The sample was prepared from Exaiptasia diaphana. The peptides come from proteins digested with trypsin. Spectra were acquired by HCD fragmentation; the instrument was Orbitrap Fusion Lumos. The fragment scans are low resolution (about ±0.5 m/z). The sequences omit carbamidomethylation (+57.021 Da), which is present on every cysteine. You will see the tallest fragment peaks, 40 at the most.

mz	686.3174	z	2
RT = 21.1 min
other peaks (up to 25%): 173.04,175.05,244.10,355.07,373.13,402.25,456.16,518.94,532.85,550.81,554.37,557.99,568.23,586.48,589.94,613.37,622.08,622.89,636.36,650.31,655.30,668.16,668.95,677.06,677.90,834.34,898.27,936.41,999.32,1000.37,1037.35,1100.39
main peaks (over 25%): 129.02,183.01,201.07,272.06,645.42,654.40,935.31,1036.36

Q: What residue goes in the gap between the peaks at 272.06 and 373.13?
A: Measured gap 101.07 versus residue mass 101.05: a match to threonine (T).

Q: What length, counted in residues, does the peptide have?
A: Number of residues: 12.

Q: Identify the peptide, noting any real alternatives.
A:
- (+42.01)-SAATTSM(+15.99)M(+15.99)DKVR, 99%

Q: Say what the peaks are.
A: 175.05 [y1], 402.25 [y3], 898.27 [y7], 999.32 [y8], 1100.39 [y9], 550.81 [y9²⁺], 586.48 [y10²⁺], 201.07 [b2], 272.06 [b3], 373.13 [b4], 183.01 [b2-H2O], 355.07 [b4-H2O], 456.16 [b5-H2O], 173.04 [a2], 244.10 [a3], 677.06 [prec-H2O²⁺], 1000.37 [y8 isotope]

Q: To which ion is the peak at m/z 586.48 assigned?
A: Peak at m/z 586.48, assigned y10²⁺: the last 10 residues (ATTSMMDKVR), charge 2+.

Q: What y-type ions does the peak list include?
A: y1, y3, y7, y8, y9 and y10.